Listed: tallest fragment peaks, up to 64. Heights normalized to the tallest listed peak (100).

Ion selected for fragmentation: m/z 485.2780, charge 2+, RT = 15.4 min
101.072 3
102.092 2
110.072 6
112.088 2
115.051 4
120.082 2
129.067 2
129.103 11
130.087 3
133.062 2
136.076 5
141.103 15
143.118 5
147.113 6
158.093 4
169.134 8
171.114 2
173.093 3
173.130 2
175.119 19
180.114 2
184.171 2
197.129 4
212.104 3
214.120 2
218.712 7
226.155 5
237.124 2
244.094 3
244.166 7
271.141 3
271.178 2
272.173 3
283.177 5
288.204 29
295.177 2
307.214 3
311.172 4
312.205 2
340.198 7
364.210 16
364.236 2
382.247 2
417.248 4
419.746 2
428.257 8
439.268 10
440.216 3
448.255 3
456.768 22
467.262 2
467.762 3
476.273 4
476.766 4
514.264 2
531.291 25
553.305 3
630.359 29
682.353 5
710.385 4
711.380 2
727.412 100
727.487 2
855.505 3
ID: K(gg)PVNELR
P(correct): 99%
Chemical formula: C41H72N14O13
Error: +1.2 ppm
Bonds covered: 6 of 6
From protein: Transforming growth factor-beta receptor-associated protein 1 (TGFBRAP1, Q8WUH2)
Residues: 77-83
Order not shown by the fragments: none
Peak annotations:
imm. R-NH3 112.09
y1-NH3 158.09
internal PV-CO 169.13
y1 175.12
internal PV 197.13
internal VN 214.12
internal NE 244.09
y2-NH3 271.18
y2 288.20
internal PVN 311.17
a2 312.21
b2 340.20
y6 2+ 364.21
y3 417.25
b3 439.27
internal PVNE 440.22
parent-H2O 2+ 476.27
parent-NH3 2+ 476.77
y4-NH3 514.26
y4 531.29
b4 553.31
y5 630.36
b5 682.35
y6-NH3 710.39
y6 727.41

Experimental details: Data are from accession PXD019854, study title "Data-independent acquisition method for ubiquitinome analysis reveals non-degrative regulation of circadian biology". The sample comes from Homo sapiens. The study develops a data-independent acquisition workflow for antibody-enriched diGly (ubiquitin remnant) peptides and applies it to TNF signaling and the circadian ubiquitinome in human cell lines. Sample details: strain: U2OS; material: cells; treatment: MG132 (proteasome inhibitor); dose: 10 µM; time: 4 h; medium: DMEM with 10% fetal bovine serum; extract: diGly (K-ε-GG) antibody enrichment; fraction: pool P1. Enzyme: trypsin. Instrument: Q Exactive; fragmentation: HCD.